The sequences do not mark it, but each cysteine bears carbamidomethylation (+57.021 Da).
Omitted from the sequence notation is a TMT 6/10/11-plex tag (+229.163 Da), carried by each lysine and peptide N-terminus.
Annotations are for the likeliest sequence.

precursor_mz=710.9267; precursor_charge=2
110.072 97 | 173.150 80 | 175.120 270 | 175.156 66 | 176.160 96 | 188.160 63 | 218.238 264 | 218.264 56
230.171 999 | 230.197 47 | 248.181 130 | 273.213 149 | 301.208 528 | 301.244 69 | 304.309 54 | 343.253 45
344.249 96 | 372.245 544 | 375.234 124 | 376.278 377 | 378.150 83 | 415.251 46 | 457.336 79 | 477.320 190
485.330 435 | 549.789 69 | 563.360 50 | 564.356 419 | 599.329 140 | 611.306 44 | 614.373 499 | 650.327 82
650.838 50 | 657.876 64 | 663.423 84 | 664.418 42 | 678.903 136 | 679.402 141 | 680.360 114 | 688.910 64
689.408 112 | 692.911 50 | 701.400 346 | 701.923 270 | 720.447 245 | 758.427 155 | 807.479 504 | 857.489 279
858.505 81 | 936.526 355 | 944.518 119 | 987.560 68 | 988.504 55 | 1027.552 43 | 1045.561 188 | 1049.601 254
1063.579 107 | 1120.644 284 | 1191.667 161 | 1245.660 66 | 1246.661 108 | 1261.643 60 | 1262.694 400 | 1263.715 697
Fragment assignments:
  230.171 whole tag
  273.213 a1
  301.208 b1
  344.249 a2
  372.245 b2
  376.278 y1
  457.336 a3
  477.320 y2
  485.330 b3
  564.356 y3
  614.373 b4
  663.423 y4
  701.400 b5
  701.923 precursor-H2O++
  720.447 y5
  758.427 b6
  807.479 y6
  857.489 b7
  936.526 y7
  944.518 b8
  1027.552 b9-H2O
  1045.561 b9
  1049.601 y8
  1120.644 y9
Assignment: AALESGVSTK
P(correct): 0.99
Formula: C56[13C]8H111N13[15N]2O20
Calculated monoisotopic mass: 1419.8339 Da
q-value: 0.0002
Source protein: MAGUK p55 subfamily member 2 (Mpp2, D3ZAA9)
Position in protein: 482-491
Neutral mass: 1419.839 Da
Order not fixed by the main ion series: none

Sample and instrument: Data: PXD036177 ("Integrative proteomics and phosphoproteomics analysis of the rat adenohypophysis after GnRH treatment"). Derived from Rattus norvegicus. Sample details: material: adenohypophysis; multiplexed conditions: negative control and GnRH (gonadorelin) treated. The digesting enzyme was trypsin. Fragmentation was carried out by HCD, with Q Exactive HF as the instrument.